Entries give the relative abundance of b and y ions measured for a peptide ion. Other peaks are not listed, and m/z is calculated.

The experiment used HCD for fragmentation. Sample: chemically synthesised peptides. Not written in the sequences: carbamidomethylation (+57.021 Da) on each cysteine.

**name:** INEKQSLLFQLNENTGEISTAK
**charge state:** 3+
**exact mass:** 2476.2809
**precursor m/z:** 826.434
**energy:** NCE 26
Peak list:
147.11 [80] <y1>
218.15 [110] <y2>
228.13 [180] <b2>
319.20 [120] <y3>
357.18 [130] <b3>
406.23 [430] <y4>
407.23 [120] <b7^2+>
463.77 [90] <b8^2+>
485.27 [30] <b4>
519.31 [220] <y5>
525.26 [20] <y10^2+>
537.30 [140] <b9^2+>
582.28 [50] <y11^2+>
601.33 [440] <b10^2+>
613.33 [110] <b5>
638.82 [80] <y12^2+>
648.36 [90] <y6>
657.87 [190] <b11^2+>
700.36 [140] <b6>
702.85 [70] <y13^2+>
705.38 [420] <y7>
714.90 [50] <b12^2+>
776.39 [110] <y14^2+>
779.42 [140] <b13^2+>
806.43 [370] <y8>
813.45 [430] <b7>
832.93 [30] <y15^2+>
886.96 [40] <b15^2+>
889.47 [20] <y16^2+>
920.47 [629] <y9>
926.53 [839] <b8>
979.99 [10] <b17^2+>
997.02 [20] <y18^2+>
1049.51 [500] <y10>
1061.06 [20] <y19^2+>
1073.60 [410] <b9>
1125.58 [30] <y20^2+>
1163.55 [999] <y11>
1182.61 [30] <y21^2+>
1201.66 [280] <b10>
1276.64 [509] <y12>
1314.74 [80] <b11>
1404.70 [120] <y13>
1428.78 [20] <b12>
1551.76 [70] <y14>

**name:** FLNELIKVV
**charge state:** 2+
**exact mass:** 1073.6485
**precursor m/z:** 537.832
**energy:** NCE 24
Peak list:
118.09 [190] <y1>
217.15 [280] <y2>
261.16 [509] <b2>
345.25 [370] <y3>
375.20 [120] <b3>
407.76 [100] <y7^2+>
429.76 [110] <b7^2+>
458.33 [220] <y4>
464.30 [50] <y8^2+>
479.29 [300] <b8^2+>
504.25 [160] <b4>
571.42 [200] <y5>
617.33 [230] <b5>
700.46 [180] <y6>
730.41 [380] <b6>
814.50 [999] <y7>
858.51 [220] <b7>
927.59 [100] <y8>
957.58 [360] <b8>

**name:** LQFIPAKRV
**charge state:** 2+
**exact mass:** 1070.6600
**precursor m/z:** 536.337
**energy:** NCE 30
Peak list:
118.09 [40] <y1>
242.15 [599] <b2>
274.19 [20] <y2>
285.69 [70] <y5^2+>
342.23 [10] <y6^2+>
389.22 [480] <b3>
415.77 [50] <y7^2+>
473.32 [10] <y4>
479.80 [120] <y8^2+>
502.30 [30] <b4>
570.37 [999] <y5>
683.46 [220] <y6>
830.52 [769] <y7>
958.58 [30] <y8>

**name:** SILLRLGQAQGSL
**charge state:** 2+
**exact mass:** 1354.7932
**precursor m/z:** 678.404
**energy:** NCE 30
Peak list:
132.10 [440] <y1>
201.12 [999] <b2>
219.13 [509] <y2>
276.16 [240] <y3>
314.21 [490] <b3>
404.21 [240] <y4>
427.29 [80] <b4>
441.28 [110] <b8^2+>
475.25 [130] <y5>
476.80 [70] <b9^2+>
540.83 [60] <b10^2+>
569.34 [260] <b11^2+>
578.35 [50] <y11^2+>
583.39 [639] <b5>
603.31 [60] <y6>
612.86 [40] <b12^2+>
660.33 [60] <y7>
696.48 [300] <b6>
753.50 [350] <b7>
773.42 [90] <y8>
881.56 [779] <b8>
929.52 [400] <y9>
952.59 [729] <b9>
1042.60 [410] <y10>
1080.65 [779] <b10>
1137.67 [350] <b11>
1155.68 [460] <y11>
1224.71 [90] <b12>

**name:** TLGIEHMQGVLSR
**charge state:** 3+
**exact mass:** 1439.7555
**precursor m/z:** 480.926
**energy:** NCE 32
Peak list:
175.12 [50] <y1>
215.14 [160] <b2>
262.15 [50] <y2>
272.16 [30] <b3>
375.24 [80] <y3>
464.25 [340] <y8^2+>
474.30 [30] <y4>
528.77 [160] <y9^2+>
531.32 [180] <y5>
585.31 [60] <y10^2+>
613.82 [999] <y11^2+>
659.38 [250] <y6>
670.36 [90] <y12^2+>
790.42 [330] <y7>
927.48 [120] <y8>
1056.53 [60] <y9>

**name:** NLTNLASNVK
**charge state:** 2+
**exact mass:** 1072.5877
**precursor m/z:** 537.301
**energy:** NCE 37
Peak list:
147.11 [370] <y1>
228.13 [749] <b2>
246.18 [200] <y2>
329.18 [390] <b3>
360.22 [260] <y3>
443.22 [30] <b4>
447.26 [719] <y4>
518.29 [839] <y5>
631.38 [440] <y6>
745.42 [539] <y7>
846.47 [999] <y8>
959.55 [30] <y9>

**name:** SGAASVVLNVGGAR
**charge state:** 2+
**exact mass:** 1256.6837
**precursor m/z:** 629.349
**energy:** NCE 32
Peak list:
145.06 [130] <b2>
175.12 [50] <y1>
216.10 [470] <b3>
287.14 [150] <b4>
303.18 [40] <y3>
360.20 [150] <y4>
374.17 [80] <b5>
459.27 [100] <y5>
473.24 [60] <b6>
572.30 [30] <b7>
573.31 [350] <y6>
686.39 [619] <y7>
785.46 [999] <y8>
884.53 [360] <y9>
971.56 [519] <y10>
1042.60 [120] <y11>

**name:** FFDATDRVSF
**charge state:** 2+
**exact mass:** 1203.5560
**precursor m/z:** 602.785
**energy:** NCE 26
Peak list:
166.09 [160] <y1>
253.12 [130] <y2>
295.14 [240] <b2>
312.16 [90] <y5^2+>
410.17 [200] <b3>
427.20 [20] <b7^2+>
476.73 [10] <b8^2+>
481.21 [30] <b4>
508.29 [30] <y4>
520.25 [50] <b9^2+>
529.25 [30] <y9^2+>
582.26 [10] <b5>
623.31 [100] <y5>
724.36 [250] <y6>
795.40 [240] <y7>
853.38 [40] <b7>
910.43 [999] <y8>
952.45 [110] <b8>
1039.48 [80] <b9>
1057.49 [140] <y9>

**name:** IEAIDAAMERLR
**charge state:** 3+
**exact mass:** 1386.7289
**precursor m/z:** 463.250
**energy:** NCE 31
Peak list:
175.12 [90] <y1>
243.13 [160] <b2>
288.20 [10] <y2>
314.17 [40] <b3>
388.22 [10] <y6^2+>
423.73 [310] <y7^2+>
444.30 [20] <y3>
481.25 [140] <y8^2+>
537.79 [150] <y9^2+>
573.31 [999] <y10^2+>
637.83 [579] <y11^2+>
961.49 [10] <y8>